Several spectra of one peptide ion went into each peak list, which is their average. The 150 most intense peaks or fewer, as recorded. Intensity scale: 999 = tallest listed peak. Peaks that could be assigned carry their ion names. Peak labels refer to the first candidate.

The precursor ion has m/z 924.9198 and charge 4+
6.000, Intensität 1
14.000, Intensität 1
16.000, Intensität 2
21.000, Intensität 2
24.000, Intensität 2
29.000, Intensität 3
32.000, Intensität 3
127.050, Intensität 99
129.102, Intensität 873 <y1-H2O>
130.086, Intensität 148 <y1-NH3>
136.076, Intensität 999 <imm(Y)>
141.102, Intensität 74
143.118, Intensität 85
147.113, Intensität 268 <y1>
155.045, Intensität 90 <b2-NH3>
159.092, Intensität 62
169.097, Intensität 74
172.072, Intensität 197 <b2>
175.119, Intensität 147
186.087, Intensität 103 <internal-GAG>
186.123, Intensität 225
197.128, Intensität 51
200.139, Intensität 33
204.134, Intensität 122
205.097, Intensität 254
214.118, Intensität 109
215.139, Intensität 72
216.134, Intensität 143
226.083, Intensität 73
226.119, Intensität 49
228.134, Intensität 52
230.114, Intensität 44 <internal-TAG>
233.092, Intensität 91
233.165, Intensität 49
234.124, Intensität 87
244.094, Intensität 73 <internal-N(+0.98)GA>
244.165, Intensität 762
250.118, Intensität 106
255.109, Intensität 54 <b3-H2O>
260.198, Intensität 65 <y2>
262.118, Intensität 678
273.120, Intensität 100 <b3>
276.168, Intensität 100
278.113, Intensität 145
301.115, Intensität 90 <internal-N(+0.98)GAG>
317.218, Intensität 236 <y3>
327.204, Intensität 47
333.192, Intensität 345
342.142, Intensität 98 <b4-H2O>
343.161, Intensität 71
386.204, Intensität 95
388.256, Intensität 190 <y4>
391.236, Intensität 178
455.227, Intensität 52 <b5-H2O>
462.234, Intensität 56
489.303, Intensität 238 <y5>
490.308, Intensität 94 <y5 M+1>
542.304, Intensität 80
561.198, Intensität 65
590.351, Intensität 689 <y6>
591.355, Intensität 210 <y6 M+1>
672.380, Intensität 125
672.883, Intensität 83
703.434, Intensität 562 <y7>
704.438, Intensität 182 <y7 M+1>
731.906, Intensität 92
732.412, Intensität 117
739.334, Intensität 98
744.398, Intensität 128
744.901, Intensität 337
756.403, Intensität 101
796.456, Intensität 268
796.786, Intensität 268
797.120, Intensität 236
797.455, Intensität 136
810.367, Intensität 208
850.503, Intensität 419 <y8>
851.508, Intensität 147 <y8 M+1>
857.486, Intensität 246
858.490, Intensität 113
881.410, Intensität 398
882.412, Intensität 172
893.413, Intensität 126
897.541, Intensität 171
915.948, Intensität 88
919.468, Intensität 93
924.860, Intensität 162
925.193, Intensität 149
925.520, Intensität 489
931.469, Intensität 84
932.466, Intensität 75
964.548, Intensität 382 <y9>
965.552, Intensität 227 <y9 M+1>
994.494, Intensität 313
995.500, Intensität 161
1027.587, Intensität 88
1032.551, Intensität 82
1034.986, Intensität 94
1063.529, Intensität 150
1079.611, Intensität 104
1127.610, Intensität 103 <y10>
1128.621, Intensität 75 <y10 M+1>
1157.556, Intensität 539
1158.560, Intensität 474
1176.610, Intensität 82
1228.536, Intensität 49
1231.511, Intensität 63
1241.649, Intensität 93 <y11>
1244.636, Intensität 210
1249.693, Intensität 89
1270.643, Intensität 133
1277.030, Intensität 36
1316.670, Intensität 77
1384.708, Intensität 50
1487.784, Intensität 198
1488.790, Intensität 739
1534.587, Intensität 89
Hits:
* GNTSLYDHNDN(+0.98)TSDYSKN(+0.98)GAGIENYNFITTAGLK (tentative)
* GNTSLYDHN(+0.98)DNTSDYSKN(+0.98)GAGIENYNFITTAGLK (doubtful)
* GNTSLYDHNDNTSDYSKN(+0.98)GAGIEN(+0.98)YNFITTAGLK (doubtful)
* GNTSLYDHN(+0.98)DN(+0.98)TSDYSKNGAGIENYNFITTAGLK (doubtful)

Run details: The sample material stems from Escherichia coli. The data were collected using HCD fragmentation.